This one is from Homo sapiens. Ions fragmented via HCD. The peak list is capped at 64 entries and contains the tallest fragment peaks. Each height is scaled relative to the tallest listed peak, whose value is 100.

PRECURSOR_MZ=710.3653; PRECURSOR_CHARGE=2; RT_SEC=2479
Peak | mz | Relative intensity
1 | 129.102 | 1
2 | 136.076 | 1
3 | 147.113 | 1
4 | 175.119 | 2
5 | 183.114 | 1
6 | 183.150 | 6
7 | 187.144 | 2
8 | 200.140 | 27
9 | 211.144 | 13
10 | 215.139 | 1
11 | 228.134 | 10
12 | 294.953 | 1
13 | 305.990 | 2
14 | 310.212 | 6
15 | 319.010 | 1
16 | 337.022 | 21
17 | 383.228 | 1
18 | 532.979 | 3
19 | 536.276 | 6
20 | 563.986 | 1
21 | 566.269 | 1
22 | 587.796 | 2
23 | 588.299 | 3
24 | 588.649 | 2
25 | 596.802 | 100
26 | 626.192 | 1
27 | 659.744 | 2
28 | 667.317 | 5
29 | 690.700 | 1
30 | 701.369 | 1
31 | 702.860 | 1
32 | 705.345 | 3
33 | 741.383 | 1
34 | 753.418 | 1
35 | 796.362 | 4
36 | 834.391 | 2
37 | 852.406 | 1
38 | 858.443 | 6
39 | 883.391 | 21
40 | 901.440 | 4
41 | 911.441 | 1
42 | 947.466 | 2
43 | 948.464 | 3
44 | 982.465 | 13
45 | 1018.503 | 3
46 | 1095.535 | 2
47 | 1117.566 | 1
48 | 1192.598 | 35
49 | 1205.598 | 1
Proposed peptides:
* NIPLVSETNNYR (secure)
Matched intensity: 75%; Cleavages seen: 8 of 11; Observed mass: 1418.716 Da; Residues whose order the peaks leave open: N1-I2, N9-Y11
Marked peaks:
Y immonium: 136.076
y1: 175.119
internal IP-CO: 183.150
a2: 200.140
internal IP: 211.144
b2: 228.134
internal PLV: 310.212
y4: 566.269
y10-H2O++: 587.796
y10++: 596.802
y5: 667.317
b7: 753.418
y6: 796.362
y7: 883.391
y8: 982.465
y9: 1095.535
y10: 1192.598